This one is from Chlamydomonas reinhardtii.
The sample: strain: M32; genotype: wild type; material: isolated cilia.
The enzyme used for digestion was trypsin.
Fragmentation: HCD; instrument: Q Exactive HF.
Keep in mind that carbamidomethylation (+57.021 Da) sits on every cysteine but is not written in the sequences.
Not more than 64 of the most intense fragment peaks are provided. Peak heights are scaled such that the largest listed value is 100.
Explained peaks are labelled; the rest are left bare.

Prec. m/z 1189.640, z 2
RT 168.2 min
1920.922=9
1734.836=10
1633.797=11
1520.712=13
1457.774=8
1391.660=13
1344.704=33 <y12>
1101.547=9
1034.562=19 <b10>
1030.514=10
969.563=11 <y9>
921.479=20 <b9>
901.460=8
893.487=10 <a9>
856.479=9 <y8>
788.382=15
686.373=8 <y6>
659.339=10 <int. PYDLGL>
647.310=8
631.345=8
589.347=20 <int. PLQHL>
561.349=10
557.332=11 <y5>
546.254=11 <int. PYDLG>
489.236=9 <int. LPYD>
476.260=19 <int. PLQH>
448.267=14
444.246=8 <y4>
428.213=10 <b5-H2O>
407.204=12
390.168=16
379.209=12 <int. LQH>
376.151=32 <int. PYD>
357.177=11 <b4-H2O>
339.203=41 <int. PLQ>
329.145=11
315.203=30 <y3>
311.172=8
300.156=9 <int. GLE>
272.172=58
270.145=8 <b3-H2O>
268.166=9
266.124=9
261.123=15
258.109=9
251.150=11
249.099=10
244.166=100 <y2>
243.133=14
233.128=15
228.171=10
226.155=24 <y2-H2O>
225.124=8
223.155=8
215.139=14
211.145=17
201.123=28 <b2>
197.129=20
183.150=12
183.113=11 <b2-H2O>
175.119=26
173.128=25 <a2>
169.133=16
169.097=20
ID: VTSSAPLQHLPYDLGLELEAPK - 0.90
Modifications: none; Molecular formula: C108H172N26O34; Monoisotopic mass: 2377.2529 Da; Measured neutral mass: 2377.265 Da; Peptide ends: one end was not made by the enzyme; Residues whose order the peaks leave open: V1-T2, S3-H9, P11-D13, G15-L16, P21-K22